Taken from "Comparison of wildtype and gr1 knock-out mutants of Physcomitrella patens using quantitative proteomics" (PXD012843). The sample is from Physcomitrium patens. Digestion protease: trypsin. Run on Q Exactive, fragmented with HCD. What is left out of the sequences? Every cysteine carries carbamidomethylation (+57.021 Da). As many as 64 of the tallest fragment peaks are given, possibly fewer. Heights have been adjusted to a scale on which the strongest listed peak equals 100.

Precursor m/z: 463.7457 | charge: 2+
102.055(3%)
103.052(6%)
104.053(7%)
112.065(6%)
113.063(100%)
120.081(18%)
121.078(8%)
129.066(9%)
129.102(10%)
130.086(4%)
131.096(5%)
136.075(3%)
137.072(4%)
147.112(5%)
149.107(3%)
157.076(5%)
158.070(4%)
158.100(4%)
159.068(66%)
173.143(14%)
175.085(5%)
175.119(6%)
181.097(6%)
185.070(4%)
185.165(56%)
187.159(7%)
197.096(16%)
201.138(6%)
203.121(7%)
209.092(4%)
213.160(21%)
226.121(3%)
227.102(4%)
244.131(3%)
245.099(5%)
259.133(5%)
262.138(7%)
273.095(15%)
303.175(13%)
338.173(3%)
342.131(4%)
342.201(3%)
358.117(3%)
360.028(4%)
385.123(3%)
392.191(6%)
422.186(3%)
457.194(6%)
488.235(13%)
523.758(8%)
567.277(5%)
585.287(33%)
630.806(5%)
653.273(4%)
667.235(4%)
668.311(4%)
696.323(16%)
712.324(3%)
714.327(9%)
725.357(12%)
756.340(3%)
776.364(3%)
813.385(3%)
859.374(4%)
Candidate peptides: {"LVEPPEDK": "near certain"}
Chemical formula: C41H67N9O15; Calculated monoisotopic mass: 925.4757 Da; Precursor error: +1.3 ppm; Bonds covered: 6 of 7; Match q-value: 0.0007; Observed mass: 925.477 Da
Identified fragments:
102.055,immonium E
129.102,y1-H2O
130.086,y1-NH3
147.112,y1
185.165,a2
213.160,b2
244.131,y2-H2O
262.138,y2
342.131,internal-PED
342.201,b3
488.235,y4
567.277,y5-H2O
585.287,y5
696.323,y6-H2O
714.327,y6
813.385,y7